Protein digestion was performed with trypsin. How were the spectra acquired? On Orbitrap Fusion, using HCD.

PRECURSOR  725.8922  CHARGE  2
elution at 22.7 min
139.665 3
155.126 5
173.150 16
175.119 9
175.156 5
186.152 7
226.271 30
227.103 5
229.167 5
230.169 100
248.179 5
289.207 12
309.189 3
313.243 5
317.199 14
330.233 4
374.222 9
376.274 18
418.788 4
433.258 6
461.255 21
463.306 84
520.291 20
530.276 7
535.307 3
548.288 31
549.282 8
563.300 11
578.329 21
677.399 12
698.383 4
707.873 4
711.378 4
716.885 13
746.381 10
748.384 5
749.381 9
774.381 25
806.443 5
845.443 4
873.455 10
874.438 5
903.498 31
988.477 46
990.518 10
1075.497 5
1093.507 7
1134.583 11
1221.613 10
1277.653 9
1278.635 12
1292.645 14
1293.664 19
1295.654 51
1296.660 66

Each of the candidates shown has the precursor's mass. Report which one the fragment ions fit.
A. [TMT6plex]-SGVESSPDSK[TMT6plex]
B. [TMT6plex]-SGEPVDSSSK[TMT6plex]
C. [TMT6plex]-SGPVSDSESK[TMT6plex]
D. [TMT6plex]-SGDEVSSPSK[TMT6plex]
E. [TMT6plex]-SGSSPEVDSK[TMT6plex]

E - [TMT6plex]-SGSSPEVDSK[TMT6plex]. How many b and y ions match? 9 for A, 7 for B, 7 for C, 7 for D and 16 for E.

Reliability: secure
Annotated peaks:
m/z 227.103: int PE
m/z 230.169: intact tag
m/z 289.207: a_1
m/z 317.199: b_1
m/z 374.222: b_2
m/z 376.274: y_1
m/z 433.258: a_3
m/z 461.255: b_3
m/z 463.306: y_2
m/z 520.291: a_4
m/z 530.276: b_4-18
m/z 548.288: b_4
m/z 578.329: y_3
m/z 677.399: y_4
m/z 716.885: precursor-18(2+)
m/z 746.381: a_6
m/z 774.381: b_6
m/z 806.443: y_5
m/z 873.455: b_7
m/z 903.498: y_6
m/z 988.477: b_8
m/z 990.518: y_7
m/z 1075.497: b_9
m/z 1134.583: y_9